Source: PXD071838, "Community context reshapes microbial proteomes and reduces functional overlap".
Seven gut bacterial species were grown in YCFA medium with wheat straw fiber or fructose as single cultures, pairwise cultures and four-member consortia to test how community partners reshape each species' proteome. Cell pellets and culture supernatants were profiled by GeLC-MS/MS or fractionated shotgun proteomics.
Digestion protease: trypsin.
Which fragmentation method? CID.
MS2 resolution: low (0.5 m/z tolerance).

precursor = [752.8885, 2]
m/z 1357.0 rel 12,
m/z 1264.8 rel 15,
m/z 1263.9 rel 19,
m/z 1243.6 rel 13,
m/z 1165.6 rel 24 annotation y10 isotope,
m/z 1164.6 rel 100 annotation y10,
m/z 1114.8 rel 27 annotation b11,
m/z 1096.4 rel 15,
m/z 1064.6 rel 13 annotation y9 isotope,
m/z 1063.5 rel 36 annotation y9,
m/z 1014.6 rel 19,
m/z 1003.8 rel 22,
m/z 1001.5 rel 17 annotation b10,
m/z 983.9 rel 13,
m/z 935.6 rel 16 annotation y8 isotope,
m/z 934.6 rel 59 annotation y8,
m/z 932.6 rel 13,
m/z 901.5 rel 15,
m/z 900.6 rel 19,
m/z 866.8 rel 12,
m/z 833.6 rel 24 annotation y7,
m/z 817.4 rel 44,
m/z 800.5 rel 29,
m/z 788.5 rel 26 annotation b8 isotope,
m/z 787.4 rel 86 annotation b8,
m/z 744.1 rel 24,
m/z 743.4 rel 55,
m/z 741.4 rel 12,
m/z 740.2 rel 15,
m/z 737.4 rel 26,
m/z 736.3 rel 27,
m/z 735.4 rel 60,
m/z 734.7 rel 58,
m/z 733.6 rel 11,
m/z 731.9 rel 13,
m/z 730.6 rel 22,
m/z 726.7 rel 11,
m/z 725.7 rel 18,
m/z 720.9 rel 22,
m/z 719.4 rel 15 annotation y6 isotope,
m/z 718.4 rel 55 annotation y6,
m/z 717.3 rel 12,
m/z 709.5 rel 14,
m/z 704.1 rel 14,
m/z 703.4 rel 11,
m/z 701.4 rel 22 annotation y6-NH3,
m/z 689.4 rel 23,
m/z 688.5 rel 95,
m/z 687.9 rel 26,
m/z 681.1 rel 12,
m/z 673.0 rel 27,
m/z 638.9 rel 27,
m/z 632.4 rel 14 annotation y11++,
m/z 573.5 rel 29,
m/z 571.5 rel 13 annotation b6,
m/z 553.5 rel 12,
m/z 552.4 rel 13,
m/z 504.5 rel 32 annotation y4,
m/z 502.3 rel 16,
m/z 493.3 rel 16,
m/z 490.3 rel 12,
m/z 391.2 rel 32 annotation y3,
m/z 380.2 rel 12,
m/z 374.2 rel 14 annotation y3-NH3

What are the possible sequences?
* AAVVTETDTIIDEK: 99%

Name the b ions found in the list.
b6, b8, b10 and b11.